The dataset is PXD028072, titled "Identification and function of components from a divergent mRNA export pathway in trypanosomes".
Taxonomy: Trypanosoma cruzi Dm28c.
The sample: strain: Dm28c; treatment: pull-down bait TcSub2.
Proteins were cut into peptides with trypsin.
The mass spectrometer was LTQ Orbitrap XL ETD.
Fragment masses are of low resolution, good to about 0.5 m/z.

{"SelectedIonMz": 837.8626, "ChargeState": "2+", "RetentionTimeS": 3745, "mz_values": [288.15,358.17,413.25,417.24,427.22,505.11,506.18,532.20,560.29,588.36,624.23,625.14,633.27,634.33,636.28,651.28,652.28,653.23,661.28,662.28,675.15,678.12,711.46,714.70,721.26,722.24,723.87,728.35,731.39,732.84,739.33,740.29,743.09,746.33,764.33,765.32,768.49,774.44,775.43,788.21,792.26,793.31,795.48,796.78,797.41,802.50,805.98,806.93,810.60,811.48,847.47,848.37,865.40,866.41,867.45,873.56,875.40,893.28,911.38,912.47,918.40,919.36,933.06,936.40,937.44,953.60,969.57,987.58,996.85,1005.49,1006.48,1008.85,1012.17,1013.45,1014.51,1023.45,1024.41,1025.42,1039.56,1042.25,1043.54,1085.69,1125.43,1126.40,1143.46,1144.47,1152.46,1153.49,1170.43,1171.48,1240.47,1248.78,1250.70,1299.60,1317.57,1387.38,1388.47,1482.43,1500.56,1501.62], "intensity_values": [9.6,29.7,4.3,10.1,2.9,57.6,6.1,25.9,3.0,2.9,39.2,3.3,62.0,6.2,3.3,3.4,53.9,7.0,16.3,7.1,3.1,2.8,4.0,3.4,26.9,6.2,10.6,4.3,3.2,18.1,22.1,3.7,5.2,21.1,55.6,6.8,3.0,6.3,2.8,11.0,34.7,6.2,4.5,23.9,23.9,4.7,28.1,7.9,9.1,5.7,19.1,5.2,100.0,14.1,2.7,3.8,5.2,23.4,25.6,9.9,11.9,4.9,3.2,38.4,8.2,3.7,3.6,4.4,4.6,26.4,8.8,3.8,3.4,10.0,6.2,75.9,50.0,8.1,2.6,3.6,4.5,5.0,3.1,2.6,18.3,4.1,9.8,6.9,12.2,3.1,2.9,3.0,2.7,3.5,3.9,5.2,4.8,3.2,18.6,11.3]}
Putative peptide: [Gln->pyro-Glu]-QVM[Oxidation]M[Oxidation]FSATMTDELR (confident, 99%)
Modified residues: cyclisation to pyroglutamate on the N-terminus, oxidation on M3 and oxidation on M4 | Intensity explained: 75% | Cleavages seen: 12 of 13 | Protein: RNA helicase (TCDM_04204, V5B1V6) | Position in protein: 219-232 | Species: Trypanosoma cruzi | Order not fixed by the main ion series: Q1-V2
Fragment ions: y(2) 288.15; y(3) 417.24; y(4) 532.20; y(5) 633.27; y(6) 764.33; y(7) 865.40; y(8) 936.40; y(9) 1023.45; y(10) 1170.43; y(11) 1317.57; y(12)^2+ 732.84; b(3) 358.17; b(4) 505.11; b(5) 652.28; b(6) 739.33; b(8) 911.38; b(10) 1143.46; b(13) 1500.56; y(6)-H2O 746.33; y(7)-H2O 847.47; y(8)-H2O 918.40; y(9)-H2O 1005.49; y(10)-H2O 1152.46; y(11)-H2O 1299.60; y(12)-H2O^2+ 723.87; b(6)-H2O 721.26; b(7)-H2O 792.26; b(8)-H2O 893.28; b(10)-H2O 1125.43; b(11)-H2O 1240.47; a(5) 624.23; b(4) isotope 506.18; b(5) isotope 653.23; b(6) isotope 740.29; y(6) isotope 765.32; y(7) isotope 866.41; b(8) isotope 912.47; y(8) isotope 937.44; y(9)-H2O isotope 1006.48; y(9) isotope 1024.41; b(10) isotope 1144.47; y(10) isotope 1171.48; b(13) isotope 1501.62